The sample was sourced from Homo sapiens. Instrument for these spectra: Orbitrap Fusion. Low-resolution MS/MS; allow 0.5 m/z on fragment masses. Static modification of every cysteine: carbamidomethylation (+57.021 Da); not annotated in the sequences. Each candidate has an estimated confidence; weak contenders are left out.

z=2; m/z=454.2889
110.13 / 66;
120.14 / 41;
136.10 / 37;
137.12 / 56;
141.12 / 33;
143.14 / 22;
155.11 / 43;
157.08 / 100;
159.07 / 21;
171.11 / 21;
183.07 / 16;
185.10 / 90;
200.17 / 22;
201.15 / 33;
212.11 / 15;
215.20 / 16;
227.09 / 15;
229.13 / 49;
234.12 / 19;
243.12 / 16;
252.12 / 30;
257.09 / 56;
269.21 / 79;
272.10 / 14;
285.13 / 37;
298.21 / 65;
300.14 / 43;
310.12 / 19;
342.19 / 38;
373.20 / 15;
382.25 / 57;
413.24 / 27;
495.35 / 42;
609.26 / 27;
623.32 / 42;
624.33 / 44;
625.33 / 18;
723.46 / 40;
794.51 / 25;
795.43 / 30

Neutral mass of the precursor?
Multiplying (m/z − 1.00728) by 2 gives a neutral mass of 906.563 Da.

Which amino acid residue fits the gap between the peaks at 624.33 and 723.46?
The spacing comes out at 99.13. That corresponds to valine (V), residue mass 99.07.

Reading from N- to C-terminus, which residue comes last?
Residue: lysine (K).

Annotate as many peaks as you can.
  157.08 a2
  185.10 b2
  269.21 y2
  382.25 y3
  137.12 y1-H2O
  624.33 y5
  155.11 y1
  495.35 y4
  723.46 y6
  413.24 b4
  794.51 y7
  625.33 y5 isotope

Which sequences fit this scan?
{"LAVEILNK(+8)": "99%"}

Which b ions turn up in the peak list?
b2 and b4.